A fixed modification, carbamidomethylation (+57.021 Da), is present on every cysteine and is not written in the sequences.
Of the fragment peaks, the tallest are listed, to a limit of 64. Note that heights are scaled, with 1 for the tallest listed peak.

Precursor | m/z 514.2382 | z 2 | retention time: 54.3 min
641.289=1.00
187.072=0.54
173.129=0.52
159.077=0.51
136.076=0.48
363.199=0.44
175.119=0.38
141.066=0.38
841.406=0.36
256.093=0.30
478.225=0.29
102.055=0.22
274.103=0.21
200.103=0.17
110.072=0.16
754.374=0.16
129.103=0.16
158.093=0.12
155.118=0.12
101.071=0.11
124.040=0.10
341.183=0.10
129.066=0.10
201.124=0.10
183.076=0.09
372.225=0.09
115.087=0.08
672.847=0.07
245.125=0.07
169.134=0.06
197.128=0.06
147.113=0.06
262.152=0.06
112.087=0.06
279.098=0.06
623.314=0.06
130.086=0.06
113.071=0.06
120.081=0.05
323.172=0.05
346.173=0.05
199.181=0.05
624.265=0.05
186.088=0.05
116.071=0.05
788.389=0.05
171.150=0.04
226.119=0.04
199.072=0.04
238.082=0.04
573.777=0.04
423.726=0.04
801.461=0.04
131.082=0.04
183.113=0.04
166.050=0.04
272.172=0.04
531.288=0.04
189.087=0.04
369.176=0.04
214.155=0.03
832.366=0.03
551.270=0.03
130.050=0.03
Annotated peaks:
175.119	y1
262.152	y2
363.199	y3
478.225	y4
641.289	y5
754.374	y6
841.406	y7
187.072	b2
274.103	b3
158.093	y1-NH3
245.125	y2-NH3
346.173	y3-NH3
624.265	y5-NH3
256.093	b3-H2O
369.176	b4-H2O
159.077	a2
173.129	int(SI-CO)
183.113	int(SI-H2O)
189.087	int(TS)
201.124	int(SI)
279.098	int(YD)
102.055	E immonium
112.087	R-NH3 immonium
136.076	Y immonium
ID: GESIYDTSR, confident, 99%
Mods: none | Molecular formula: C42H66N12O18 | Theoretical neutral mass: 1026.4618 Da | Mass error: +0.0 ppm | Explained intensity: 67% | From protein: Aspartate carbamoyltransferase (pyrB_1, A0ABR4RD14) | Taxon: Bordetella bronchiseptica | Precursor neutral mass: 1026.462 Da | Order not fixed by the main ion series: G1-E2

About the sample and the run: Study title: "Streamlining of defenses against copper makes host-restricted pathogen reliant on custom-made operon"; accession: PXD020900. Organism of origin: Bordetella bronchiseptica. Sample details: material: cells; medium: Stainer-Scholte medium. Protein cleavage by trypsin. Instrument = Q Exactive.